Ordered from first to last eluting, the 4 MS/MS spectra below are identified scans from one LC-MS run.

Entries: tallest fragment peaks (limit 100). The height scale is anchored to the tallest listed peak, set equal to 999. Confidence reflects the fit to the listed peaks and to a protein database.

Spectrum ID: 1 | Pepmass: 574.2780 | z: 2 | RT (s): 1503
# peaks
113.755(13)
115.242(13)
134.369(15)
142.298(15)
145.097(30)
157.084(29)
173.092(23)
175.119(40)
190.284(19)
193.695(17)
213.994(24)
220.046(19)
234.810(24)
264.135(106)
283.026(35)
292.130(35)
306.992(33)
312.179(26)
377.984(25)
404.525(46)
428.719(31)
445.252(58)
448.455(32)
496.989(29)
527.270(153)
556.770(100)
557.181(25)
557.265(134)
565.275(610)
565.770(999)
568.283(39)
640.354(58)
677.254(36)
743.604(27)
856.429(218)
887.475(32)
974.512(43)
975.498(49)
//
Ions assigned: [(175.12, "y1 +R"), (312.18, "y2 +H"), (527.27, "y4 +TN"), (264.14, "y4(2+)"), (640.35, "y5 +I"), (856.43, "y7 +SE"), (428.72, "y7(2+)"), (292.13, "b2 +QY"), (565.28, "p-H2O(2+)"), (565.77, "p-NH3(2+)")]
Matches:
- QYSEITNHR, 95%
PTMs: none
Monoisotopic mass: 1146.5418 Da
Measured neutral mass: 1146.541 Da

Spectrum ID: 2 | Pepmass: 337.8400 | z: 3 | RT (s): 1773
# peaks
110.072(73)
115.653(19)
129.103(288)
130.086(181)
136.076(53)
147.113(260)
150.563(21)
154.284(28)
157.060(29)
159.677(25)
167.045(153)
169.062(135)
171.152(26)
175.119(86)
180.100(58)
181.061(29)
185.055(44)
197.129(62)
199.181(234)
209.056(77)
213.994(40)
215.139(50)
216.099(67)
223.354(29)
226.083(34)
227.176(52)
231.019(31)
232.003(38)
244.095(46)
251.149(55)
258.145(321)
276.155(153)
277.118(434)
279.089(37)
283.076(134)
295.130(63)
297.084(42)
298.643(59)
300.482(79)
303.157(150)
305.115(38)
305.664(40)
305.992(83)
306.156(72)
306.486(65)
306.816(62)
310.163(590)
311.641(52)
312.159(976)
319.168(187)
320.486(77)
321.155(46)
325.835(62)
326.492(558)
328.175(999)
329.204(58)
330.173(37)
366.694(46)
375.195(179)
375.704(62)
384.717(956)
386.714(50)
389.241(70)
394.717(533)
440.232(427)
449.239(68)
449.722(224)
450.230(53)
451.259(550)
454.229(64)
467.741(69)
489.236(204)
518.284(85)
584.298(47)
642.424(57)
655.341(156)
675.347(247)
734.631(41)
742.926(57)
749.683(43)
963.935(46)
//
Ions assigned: [(147.11, "y1 +K"), (276.16, "y2 +E"), (389.24, "y3 +L"), (518.28, "y4 +E"), (655.34, "y5 +H"), (328.18, "y5(2+)"), (384.72, "y6(2+) +L"), (449.24, "y7(2+) +E"), (244.10, "b2 +NE"), (129.10, "y1-H2O"), (130.09, "y1-NH3"), (258.15, "y2-H2O"), (319.17, "y5-H2O(2+)"), (440.23, "y7-H2O(2+)"), (226.08, "b2-H2O"), (216.10, "a2"), (110.07, "immonium H")]
Matches:
- NELHELEK, 90%
PTMs: none
Monoisotopic mass: 1010.5033 Da
Measured neutral mass: 1010.498 Da

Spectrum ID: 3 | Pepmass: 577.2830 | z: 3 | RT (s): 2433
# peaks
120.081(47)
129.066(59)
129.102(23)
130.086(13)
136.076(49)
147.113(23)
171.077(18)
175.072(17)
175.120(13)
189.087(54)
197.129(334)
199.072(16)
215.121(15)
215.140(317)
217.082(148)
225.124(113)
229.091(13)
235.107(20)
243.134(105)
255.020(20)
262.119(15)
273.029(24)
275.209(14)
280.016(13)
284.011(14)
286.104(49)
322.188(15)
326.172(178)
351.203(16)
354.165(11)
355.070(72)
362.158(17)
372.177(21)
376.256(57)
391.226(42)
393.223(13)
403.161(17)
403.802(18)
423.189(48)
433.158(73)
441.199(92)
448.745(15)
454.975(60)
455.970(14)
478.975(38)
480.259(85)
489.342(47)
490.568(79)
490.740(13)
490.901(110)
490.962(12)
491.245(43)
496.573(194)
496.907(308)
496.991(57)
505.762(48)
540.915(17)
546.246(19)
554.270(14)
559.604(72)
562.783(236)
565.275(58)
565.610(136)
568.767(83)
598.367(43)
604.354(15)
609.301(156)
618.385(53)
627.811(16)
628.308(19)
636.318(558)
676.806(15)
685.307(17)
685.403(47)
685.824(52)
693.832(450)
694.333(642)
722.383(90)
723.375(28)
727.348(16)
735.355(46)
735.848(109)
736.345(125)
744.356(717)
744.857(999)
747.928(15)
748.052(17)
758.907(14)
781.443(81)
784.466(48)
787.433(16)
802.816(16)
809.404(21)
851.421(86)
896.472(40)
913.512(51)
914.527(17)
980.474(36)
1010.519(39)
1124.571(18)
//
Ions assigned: [(147.11, "y1 +K"), (275.21, "y2 +K"), (376.26, "y3 +T"), (489.34, "y4 +I"), (618.39, "y5 +E"), (781.44, "y6 +Y"), (391.23, "y6(2+)"), (896.47, "y7 +D"), (448.75, "y7(2+)"), (1010.52, "y8 +N"), (505.76, "y8(2+)"), (1124.57, "y9 +N"), (562.78, "y9(2+)"), (636.32, "y10(2+) +F"), (693.83, "y11(2+) +D"), (744.36, "y12(2+) +T"), (496.57, "y12(3+)"), (243.13, "b2 +EI"), (129.10, "y1-H2O"), (130.09, "y1-NH3"), (554.27, "y9-NH3(2+)"), (627.81, "y10-NH3(2+)"), (735.36, "y12-H2O(2+)"), (735.85, "y12-NH3(2+)"), (225.12, "b2-H2O"), (326.17, "b3-H2O"), (441.20, "b4-H2O"), (215.14, "a2"), (189.09, "internal TD-CO"), (199.07, "internal TD-H2O"), (217.08, "internal TD"), (229.09, "internal NN"), (262.12, "internal FN"), (120.08, "immonium F"), (136.08, "immonium Y"), (496.91, "y12(3+) M+1"), (628.31, "y10-NH3(2+) M+1"), (694.33, "y11(2+) M+1"), (736.35, "y12-NH3(2+) M+1"), (744.86, "y12(2+) M+1")]
Matches:
- EITDFNNDYEITKK, 99%
PTMs: none
Monoisotopic mass: 1728.8206 Da
Measured neutral mass: 1728.827 Da

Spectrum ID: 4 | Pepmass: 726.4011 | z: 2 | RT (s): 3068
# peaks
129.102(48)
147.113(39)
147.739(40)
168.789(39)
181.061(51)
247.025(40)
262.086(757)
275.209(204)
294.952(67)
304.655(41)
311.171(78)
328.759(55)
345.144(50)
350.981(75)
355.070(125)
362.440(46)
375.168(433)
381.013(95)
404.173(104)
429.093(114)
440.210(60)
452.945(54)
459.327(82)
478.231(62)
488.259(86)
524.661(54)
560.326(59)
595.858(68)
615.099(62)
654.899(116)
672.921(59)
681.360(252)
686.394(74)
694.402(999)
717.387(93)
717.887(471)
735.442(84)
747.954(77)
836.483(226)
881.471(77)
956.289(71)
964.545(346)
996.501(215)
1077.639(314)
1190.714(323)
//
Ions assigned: [(147.11, "y1 +K"), (275.21, "y2 +K"), (459.33, "y4 +AI"), (735.44, "y6 +FE"), (836.48, "y7 +T"), (964.55, "y8 +Q"), (1077.64, "y9 +L"), (1190.71, "y10 +L"), (595.86, "y10(2+)"), (262.09, "b2 +NM[+15.9949]"), (375.17, "b3 +L"), (488.26, "b4 +L"), (129.10, "y1-H2O"), (311.17, "b3-CH4SO"), (694.40, "p-CH4SO(2+)"), (717.39, "p-H2O(2+)"), (717.89, "p-NH3(2+)")]
Matches:
- NM[+15.9949]LLQTFEAIKK, 99%
PTMs: oxidation on M2
Monoisotopic mass: 1450.7854 Da
Measured neutral mass: 1450.788 Da

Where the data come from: The sample material stems from Homo sapiens. Proteolysis was carried out with trypsin. Ion dissociation was performed by HCD.